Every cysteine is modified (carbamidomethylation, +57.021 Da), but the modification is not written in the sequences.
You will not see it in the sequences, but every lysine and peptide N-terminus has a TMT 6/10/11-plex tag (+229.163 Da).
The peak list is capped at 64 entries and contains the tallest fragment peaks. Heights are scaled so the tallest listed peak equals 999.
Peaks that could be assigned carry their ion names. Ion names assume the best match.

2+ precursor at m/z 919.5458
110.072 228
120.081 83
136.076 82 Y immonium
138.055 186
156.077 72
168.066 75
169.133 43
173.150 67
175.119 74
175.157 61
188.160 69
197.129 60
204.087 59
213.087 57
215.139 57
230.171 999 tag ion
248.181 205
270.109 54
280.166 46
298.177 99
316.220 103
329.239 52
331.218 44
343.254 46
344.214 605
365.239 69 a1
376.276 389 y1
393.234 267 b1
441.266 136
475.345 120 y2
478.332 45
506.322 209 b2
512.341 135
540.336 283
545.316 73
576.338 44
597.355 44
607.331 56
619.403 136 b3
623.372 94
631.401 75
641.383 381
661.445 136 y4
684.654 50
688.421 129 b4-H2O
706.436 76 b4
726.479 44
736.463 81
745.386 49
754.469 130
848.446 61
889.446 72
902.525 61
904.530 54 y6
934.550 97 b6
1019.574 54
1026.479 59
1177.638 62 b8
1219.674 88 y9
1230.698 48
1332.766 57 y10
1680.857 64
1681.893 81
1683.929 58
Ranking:
  YIISLDQDSVVK, probability 0.90
Mods: only the fixed ones
Explained intensity: 39%
Cleavages seen: 8 of 11
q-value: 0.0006
Source protein: Prostaglandin F2 receptor negative regulator (PTGFRN, Q9P2B2)
Taxon: Homo sapiens
Precursor neutral mass: 1837.077 Da

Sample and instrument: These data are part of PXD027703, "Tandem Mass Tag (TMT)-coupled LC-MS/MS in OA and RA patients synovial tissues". Organism of origin: Homo sapiens. Sample conditions: run type: fraction series; material: synovial tissue; mixed groups: rheumatoid arthritis pools and osteoarthritis pools; extract: high pH reversed-phase peptide fraction. Proteins were subjected to digestion with trypsin. MS2 spectra: HCD, acquired on Q Exactive.